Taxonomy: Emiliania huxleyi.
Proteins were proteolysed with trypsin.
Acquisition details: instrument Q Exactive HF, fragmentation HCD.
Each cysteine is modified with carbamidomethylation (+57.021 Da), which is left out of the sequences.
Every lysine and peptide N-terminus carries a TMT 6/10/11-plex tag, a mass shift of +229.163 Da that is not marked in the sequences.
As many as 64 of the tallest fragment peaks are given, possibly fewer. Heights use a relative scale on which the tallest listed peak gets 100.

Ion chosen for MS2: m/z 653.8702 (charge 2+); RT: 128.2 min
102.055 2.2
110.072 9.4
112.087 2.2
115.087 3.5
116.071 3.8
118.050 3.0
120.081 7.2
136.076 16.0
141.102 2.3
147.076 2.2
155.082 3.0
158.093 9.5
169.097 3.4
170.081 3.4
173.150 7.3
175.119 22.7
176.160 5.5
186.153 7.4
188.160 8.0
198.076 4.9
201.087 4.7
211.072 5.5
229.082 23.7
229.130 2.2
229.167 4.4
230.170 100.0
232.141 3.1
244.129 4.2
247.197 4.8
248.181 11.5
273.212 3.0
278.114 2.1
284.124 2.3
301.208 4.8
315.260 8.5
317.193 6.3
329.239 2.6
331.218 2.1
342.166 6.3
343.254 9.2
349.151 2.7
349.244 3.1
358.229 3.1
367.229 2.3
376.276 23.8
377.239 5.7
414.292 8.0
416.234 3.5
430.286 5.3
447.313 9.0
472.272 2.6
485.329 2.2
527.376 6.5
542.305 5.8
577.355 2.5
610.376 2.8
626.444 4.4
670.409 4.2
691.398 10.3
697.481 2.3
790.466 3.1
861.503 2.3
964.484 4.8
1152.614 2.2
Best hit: ISFNVAEAAR
Certainty: 99%
PTMs: only the fixed ones; Share of listed intensity explained: 44%; Backbone bonds with an ion: 8 of 9; Protein: dTDP-glucose 4,6-dehydratase (EHUX00137_LOCUS19325, R1FQ76); Species: Emiliania huxleyi; Order taken from the database: none
Fragment ions: 175.12 -> y1 +R, 317.19 -> y3 +AA, 964.48 -> y9, 343.25 -> b1 +I, 430.29 -> b2 +S, 577.36 -> b3 +F, 691.40 -> b4 +N, 790.47 -> b5 +V, 861.50 -> b6 +A, 158.09 -> y1-NH3, 229.13 -> y2-NH3, 315.26 -> a1, 349.15 -> int SFN, 102.06 -> imm E, 112.09 -> imm R-NH3, 120.08 -> imm F, 230.17 -> whole tag